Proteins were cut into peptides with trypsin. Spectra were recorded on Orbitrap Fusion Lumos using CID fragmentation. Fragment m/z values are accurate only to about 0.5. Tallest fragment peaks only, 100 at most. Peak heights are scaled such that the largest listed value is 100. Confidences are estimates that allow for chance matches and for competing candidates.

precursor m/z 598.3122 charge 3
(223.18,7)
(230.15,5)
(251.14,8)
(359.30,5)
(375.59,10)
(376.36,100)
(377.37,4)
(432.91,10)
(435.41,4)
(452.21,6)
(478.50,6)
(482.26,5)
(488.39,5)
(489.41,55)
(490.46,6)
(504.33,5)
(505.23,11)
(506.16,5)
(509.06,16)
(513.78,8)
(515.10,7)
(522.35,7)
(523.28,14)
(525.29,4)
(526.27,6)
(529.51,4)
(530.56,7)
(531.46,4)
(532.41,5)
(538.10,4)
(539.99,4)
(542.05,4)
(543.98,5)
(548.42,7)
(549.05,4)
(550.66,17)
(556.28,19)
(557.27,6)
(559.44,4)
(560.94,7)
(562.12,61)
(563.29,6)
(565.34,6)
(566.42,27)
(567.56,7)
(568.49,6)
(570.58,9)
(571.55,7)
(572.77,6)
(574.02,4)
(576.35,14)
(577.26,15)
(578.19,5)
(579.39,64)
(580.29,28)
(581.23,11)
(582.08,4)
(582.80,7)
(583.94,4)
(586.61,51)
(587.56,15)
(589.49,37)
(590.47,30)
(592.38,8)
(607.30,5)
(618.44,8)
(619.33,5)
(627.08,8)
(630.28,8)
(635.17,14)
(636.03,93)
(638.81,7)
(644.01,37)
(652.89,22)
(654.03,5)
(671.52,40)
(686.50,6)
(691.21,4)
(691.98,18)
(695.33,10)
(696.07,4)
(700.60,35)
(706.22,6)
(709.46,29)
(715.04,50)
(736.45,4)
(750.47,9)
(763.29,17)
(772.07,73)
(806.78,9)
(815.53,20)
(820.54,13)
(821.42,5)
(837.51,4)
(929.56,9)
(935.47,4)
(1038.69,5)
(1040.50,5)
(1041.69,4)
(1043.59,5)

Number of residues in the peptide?
Length: 14 residues.

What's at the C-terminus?
Lysine (K).

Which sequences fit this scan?
YSNSALGHVNC[Carbamidomethyl]TIK[TMT6plex] - 99%

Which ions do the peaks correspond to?
- a2, 223.18
- b2, 251.14
- y1, 376.36
- y1 iso1, 377.37
- y5²⁺, 432.91
- b4, 452.21
- y2, 489.41
- y2 iso1, 490.46
- b5-H2O, 505.23
- b5, 523.28
- y7²⁺, 550.66
- y8-H2O²⁺, 570.58
- y8²⁺, 579.39
- b6-H2O, 618.44
- y9²⁺, 636.03
- b12-H2O²⁺, 644.01
- b12²⁺, 652.89
- y10²⁺, 671.52
- b13-H2O²⁺, 700.60
- b13²⁺, 709.46
- y11²⁺, 715.04
- y4, 750.47
- y12²⁺, 772.07
- y13²⁺, 815.53
- b9, 929.56
- b10, 1043.59

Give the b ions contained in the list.
b2, b4, b5, b9, b10, b12 and b13.

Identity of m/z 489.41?
m/z 489.41, ion y2, the last 2 residues (IK), charge 1+.

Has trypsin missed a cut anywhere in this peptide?
Zero.

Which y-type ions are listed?
y1, y2, y4, y5, y7, y8, y9, y10, y11, y12 and y13.